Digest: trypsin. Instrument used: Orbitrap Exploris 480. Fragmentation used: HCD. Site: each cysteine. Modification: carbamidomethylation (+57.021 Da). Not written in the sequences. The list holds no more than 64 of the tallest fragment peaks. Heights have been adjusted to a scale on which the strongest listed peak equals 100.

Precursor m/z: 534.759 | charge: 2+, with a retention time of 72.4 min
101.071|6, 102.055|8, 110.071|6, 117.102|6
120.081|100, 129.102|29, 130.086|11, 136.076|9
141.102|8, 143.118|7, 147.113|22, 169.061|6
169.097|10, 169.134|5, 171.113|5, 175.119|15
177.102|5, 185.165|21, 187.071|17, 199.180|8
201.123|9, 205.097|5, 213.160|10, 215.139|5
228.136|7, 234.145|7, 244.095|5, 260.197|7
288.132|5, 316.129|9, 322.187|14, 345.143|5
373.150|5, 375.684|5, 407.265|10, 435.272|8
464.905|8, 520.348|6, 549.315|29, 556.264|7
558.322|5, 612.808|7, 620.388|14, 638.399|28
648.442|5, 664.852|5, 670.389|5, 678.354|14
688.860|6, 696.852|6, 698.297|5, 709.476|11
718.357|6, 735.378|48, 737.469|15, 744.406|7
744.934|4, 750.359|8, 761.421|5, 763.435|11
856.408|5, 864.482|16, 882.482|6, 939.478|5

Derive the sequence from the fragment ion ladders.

Neutral precursor mass: 1067.503 Da, from m/z 534.759 at charge 2+.

Reading from the C-terminal end, the y series starts at water plus a proton (19.018):
y1 175.119: +156.101 = R
y2 322.187: +147.068 = F
y3 435.272: +113.085 = L/I
y4 549.315: +114.043 = N
y5 678.354: +129.039 = E
y6 735.378: +57.024 = G
Last y ion to whole peptide (MH+): 333.13 = a gap that may be F + W, or M(+15.99) + W (this step gives no order)

These steps get as far as [gap 333.13]GENLFR, leaving the gaps open. L stands for leucine or isoleucine, which have the same mass.

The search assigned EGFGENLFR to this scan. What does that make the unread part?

333.13 = EGF (calculated 333.132)
Total: 1067.504 Da calculated, 1067.503 Da from the precursor.

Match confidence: 0.99
What each peak is: 102.055 [a1]; 120.081 [immonium F]; 169.061 [b2-H2O]; 175.119 [y1]; 187.071 [b2]; 316.129 [b3-H2O]; 322.187 [y2]; 373.150 [b4-H2O]; 435.272 [y3]; 549.315 [y4]; 678.354 [y5]; 718.357 [y6-NH3]; 735.378 [y6]
Probable second peptide in the scan: ILRPASVTDQIFIK (3+), giving 147.113 [y1]; 260.197 [y2]; 407.265 [y3]; 520.348 [y4]; 638.399 [b6]; 737.469 [b7]; 763.435 [y6]; 864.482 [y7]